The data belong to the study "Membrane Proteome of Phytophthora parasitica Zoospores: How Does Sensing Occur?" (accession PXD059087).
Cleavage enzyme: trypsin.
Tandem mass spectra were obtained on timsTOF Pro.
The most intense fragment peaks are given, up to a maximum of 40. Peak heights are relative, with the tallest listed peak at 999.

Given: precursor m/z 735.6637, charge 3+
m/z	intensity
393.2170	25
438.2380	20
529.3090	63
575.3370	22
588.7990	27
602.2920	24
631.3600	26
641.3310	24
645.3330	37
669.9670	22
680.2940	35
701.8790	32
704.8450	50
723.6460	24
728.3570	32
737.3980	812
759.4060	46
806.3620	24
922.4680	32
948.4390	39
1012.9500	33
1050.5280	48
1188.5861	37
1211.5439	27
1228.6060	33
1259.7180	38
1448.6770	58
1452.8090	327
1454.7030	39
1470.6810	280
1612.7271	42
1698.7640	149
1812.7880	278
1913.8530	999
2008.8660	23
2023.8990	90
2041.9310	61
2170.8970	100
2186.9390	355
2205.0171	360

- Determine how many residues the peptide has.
  Number of residues: 18.

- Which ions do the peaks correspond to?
  * 529.3090 = y5
* 759.4060 = y7
* 806.3620 = y13^2+
* 922.4680 = y8
* 948.4390 = y16-18^2+
* 1012.9500 = y17-17^2+
* 1050.5280 = y9
* 1448.6770 = y12
* 1698.7640 = y14
* 1812.7880 = y15
* 1913.8530 = y16
* 2023.8990 = y17-18
* 2041.9310 = y17

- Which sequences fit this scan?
  YQTNSYTC[Carbamidomethyl]HQYETPSGLR (confident, 99%)

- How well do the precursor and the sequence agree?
  The calculated m/z comes out at 735.6604, for an error of +4.5 ppm.

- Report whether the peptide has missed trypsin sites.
  Missed sites: 0.